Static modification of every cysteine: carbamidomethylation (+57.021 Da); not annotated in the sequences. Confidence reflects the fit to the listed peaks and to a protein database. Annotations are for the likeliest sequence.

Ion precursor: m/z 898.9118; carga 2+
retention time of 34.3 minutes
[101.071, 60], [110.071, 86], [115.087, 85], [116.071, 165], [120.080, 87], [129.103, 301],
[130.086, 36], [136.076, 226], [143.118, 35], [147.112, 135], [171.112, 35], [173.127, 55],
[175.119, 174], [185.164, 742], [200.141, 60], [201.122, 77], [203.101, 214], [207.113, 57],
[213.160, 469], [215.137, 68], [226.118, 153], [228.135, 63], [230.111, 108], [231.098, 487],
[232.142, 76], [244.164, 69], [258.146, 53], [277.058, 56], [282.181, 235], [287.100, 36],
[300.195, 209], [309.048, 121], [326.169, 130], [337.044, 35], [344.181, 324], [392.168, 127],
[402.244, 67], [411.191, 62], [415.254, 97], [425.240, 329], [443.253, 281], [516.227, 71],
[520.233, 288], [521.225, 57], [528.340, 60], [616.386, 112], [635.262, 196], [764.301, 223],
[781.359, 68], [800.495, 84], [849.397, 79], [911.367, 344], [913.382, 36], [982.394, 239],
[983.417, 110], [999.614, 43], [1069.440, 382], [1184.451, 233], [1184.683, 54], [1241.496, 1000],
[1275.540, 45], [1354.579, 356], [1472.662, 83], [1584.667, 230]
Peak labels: 101.071 (imm Q) | 120.080 (imm F) | 143.118 (internal LG-CO) | 171.112 (internal LG) | 173.127 (internal IS-CO) | 175.119 (y1) | 185.164 (a2) | 201.122 (internal IS) | 203.101 (internal SE[Methyl]-CO) | 213.160 (b2) | 231.098 (internal SE[Methyl]) | 232.142 (y2) | 282.181 (b3-H2O) | 300.195 (b3) | 326.169 (internal ISE[Methyl]-H2O) | 344.181 (internal ISE[Methyl]) | 392.168 (y3) | 415.254 (a4) | 425.240 (b4-H2O) | 443.253 (b4) | 520.233 (y4) | 635.262 (y5) | 764.301 (y6) | 911.367 (y7) | 982.394 (y8) | 1069.440 (y9) | 1184.451 (y10) | 1241.496 (y11) | 1354.579 (y12) | 1584.667 (y14)
Sequence: VISE[Methyl]LGDSAFEDQCGR
Match probability: 0.90
PTMs: methylation on E4 | Elemental formula: C74H117N21O29S | Error: +2.4 ppm | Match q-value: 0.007 | Observed mass: 1795.809 Da

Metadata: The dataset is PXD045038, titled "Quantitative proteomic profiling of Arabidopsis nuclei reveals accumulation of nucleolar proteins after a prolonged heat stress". Sample: Arabidopsis thaliana. Proteins were cut into peptides with trypsin. For these measurements the instrument was Q Exactive Plus.